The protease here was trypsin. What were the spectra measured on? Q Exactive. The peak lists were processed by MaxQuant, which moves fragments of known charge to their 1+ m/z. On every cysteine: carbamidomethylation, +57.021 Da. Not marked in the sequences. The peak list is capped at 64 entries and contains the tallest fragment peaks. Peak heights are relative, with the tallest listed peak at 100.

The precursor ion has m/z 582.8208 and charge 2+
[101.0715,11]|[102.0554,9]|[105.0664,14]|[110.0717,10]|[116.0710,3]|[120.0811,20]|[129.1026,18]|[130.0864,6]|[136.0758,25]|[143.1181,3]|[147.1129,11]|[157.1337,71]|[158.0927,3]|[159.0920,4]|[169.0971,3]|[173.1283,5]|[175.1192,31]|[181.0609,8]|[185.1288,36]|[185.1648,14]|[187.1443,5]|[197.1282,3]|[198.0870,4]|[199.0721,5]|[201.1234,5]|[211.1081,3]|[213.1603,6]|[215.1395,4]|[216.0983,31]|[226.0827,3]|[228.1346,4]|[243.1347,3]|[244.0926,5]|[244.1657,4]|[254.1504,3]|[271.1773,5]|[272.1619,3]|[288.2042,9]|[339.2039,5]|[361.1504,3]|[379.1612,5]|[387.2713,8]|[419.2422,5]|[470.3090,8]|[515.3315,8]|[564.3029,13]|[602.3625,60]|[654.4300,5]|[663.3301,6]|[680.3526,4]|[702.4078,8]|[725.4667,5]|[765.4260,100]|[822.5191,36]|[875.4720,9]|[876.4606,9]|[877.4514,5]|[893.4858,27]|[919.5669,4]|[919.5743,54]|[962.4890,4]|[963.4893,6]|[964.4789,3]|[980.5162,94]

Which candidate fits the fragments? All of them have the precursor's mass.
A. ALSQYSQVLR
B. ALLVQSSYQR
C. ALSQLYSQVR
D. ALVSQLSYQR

A
Ion matches (b and y): 11 for A, 3 for B, 6 for C and 3 for D.

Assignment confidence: confident
Assigned peaks: y6 (765.4260); y8 (980.5162); a2 (157.1337); y5 (602.3625); b2 (185.1288); y1 (175.1192); internal-SQ (216.0983); y7 (893.4858); imm Y (136.0758); internal-VL-CO (185.1648); imm Q (101.0715); y7-NH3 (876.4606); y2 (288.2042); y7-H2O (875.4720); y4 (515.3315); y3 (387.2713); y8-NH3 (963.4893); internal-VL (213.1603); internal-LS (201.1234); b8 (877.4514); y2-NH3 (271.1773); internal-LS-CO (173.1283); internal-SQY (379.1612); internal-SQ-H2O (198.0870); internal-QV (228.1346); a3 (244.1657); b3 (272.1619); y1-NH3 (158.0927); b3-H2O (254.1504); internal-SQY-H2O (361.1504)